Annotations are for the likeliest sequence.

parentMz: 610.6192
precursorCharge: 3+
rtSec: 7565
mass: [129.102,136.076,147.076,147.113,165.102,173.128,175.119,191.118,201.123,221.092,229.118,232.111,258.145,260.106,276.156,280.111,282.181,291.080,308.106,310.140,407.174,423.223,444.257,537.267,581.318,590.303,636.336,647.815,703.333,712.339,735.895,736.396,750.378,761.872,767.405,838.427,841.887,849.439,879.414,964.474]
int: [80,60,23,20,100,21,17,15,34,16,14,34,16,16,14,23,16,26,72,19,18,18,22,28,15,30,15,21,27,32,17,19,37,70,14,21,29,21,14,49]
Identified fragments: y1-H2O 129.102; y1 147.113; int VE-CO 201.123; int VE 229.118; int C[+57.0215]V-CO 232.111; y2-H2O 258.145; int C[+57.0215]V 260.106; y2 276.156; a2 280.111; b2 308.106; b3 407.174; y3 423.223; y4 537.267; y10 2+ 590.303; y5 636.336; y11 2+ 647.815; y12-H2O 2+ 703.333; y12 2+ 712.339; y6 750.378; y13 2+ 761.872; y14 2+ 841.887; y7 849.439; y8 964.474
Sequence: FC[+57.0215]VEDSKDVNVNFEK
Probability: 99%
Also possible: none
Mods: carbamidomethylation on C2
Elemental formula: C79H120N20O28S
Calculated mass: 1828.8302 Da
Explained intensity: 62%
Backbone bonds with an ion: 13 of 14
Protein's organism: Homo sapiens

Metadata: In terms of species, the sample is from Homo sapiens. Sample conditions: material: peripheral blood mononuclear cell nuclear extract; treatment: none (nuclear proteome); extract: nuclear extract, FASP digest; method: label-free, UPS2 spike-in. Fragmentation technique: HCD.